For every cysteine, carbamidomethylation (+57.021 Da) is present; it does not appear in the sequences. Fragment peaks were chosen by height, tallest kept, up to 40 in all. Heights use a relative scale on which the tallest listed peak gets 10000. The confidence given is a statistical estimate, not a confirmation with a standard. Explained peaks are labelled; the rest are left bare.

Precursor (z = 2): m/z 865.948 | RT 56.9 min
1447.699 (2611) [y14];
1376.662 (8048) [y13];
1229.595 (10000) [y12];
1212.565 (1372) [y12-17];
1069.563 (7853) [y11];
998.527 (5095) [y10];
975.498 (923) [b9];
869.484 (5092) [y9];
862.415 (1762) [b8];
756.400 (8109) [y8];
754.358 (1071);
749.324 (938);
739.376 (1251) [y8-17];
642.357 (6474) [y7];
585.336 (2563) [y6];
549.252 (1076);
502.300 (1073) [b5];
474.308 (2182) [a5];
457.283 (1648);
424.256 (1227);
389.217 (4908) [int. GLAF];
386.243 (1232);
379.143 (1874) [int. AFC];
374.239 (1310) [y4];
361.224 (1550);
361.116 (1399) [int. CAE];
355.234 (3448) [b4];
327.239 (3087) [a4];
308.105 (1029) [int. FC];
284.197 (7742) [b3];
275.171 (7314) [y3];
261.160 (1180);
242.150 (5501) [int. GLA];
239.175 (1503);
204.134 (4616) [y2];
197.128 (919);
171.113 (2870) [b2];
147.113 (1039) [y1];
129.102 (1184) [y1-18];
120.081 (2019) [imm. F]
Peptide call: IGLAFCAEINGPNVAGK
Confidence: confident, 99%
Modified residues: only the fixed ones | Molecular formula: C76H123N21O23S | Monoisotopic mass: 1729.8821 Da | Intensity explained: 90% | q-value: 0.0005 | Protein match: Apolipophorin (PSYICH_LOCUS3168, A0A9P0CET2) | Position in protein: 954-970 | Taxon: Psylliodes chrysocephalus

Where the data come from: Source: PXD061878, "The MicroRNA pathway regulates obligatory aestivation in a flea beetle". Origin (species): Psylliodes chrysocephalus. Experimental condition: material: whole body, adult females (pool of 4). Digestion protease: trypsin. Acquisition details: instrument Q Exactive, fragmentation HCD.